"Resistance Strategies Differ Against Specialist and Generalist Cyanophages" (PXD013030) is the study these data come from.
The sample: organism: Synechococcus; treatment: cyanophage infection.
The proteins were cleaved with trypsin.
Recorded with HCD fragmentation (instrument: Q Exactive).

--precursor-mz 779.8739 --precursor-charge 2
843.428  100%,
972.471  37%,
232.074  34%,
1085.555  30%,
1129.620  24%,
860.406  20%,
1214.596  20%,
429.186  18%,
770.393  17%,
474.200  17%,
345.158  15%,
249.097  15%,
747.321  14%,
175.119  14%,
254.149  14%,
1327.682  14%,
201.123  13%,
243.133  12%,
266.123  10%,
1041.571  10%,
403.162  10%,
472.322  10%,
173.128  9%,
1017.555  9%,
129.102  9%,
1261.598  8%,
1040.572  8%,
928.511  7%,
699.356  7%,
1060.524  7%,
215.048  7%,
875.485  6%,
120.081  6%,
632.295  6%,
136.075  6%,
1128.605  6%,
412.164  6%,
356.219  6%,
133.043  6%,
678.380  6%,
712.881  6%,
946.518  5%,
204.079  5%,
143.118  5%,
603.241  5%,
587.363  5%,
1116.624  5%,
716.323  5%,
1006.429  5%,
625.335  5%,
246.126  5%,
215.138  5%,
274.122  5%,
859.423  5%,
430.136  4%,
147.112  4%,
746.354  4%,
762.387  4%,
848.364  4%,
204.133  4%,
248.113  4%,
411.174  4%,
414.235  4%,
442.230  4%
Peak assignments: 175.119 is y1 | 843.428 is y7 | 972.471 is y8 | 1085.555 is y9 | 1214.596 is y10 | 1327.682 is y11 | 232.074 is b2 | 345.158 is b3 | 474.200 is b4 | 716.323 is b6 | 204.079 is a2 | 215.138 is LE-28 internal | 243.133 is LE internal | 246.126 is C(cam)L-28 internal | 274.122 is C(cam)L internal | 356.219 is LEL internal | 403.162 is C(cam)LE internal | 133.043 is immonium C(cam)
Leading candidate: AC(cam)LELEPNETNLR (confidence 90%)
PTMs: carbamidomethylation on C2
Calculated monoisotopic mass: 1557.7457 Da
Error: -8.0 ppm
Cleavages seen: 6 of 12
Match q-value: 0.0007
Measured neutral mass: 1557.733 Da